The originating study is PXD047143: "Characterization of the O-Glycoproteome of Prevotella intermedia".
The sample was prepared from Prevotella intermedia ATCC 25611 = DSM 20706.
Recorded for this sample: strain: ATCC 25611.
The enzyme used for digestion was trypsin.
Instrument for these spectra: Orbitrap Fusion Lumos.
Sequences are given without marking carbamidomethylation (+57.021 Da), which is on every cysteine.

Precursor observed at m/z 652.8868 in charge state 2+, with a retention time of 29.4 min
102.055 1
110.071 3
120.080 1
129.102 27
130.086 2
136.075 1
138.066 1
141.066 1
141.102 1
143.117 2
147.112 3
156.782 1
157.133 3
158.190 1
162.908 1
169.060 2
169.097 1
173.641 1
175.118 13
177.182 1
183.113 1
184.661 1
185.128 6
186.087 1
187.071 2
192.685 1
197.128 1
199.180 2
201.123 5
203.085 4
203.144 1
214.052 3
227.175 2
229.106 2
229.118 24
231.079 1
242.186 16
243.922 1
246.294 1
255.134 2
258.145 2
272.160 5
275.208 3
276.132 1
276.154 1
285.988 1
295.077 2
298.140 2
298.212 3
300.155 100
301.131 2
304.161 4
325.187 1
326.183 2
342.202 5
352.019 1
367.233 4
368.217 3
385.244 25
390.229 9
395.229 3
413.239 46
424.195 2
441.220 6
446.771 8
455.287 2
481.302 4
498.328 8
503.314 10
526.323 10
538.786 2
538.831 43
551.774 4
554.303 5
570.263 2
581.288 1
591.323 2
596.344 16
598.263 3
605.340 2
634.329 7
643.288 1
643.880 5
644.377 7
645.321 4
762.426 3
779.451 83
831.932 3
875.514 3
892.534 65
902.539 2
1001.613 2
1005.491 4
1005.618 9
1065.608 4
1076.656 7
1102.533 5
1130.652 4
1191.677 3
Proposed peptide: LDALLKPLHER (very strong, 99%)
Formula: C59H101N17O16; Calculated mass: 1303.7612 Da; Precursor mass error: -1.7 ppm; Bonds covered: 10 of 10; Observed mass: 1303.759 Da
Fragment assignments:
102.055 imm(E)
110.071 imm(H)
157.133 int(AL-28)
175.118 y1
185.128 int(AL)
187.071 int(DA)
199.180 int(LL-28)
201.123 a2
227.175 int(LL)
229.118 b2
242.186 int(LK)
272.160 a3
298.212 int(ALL)
300.155 b3
304.161 y2
326.183 y5^2
367.233 b7-18^2
385.244 a4
390.229 y6^2
395.229 b4-18
413.239 b4
424.195 y3-17
441.220 y3
446.771 y7^2
498.328 a5
503.314 y8^2
526.323 b5
538.831 y9^2
554.303 y4
596.344 y10^2
634.329 y5-17
643.880 prec-18^2
644.377 prec-17^2
762.426 y6-17
779.451 y6
875.514 y7-17
892.534 y7
1001.613 b9
1005.618 y8
1076.656 y9
1130.652 b10
1191.677 y10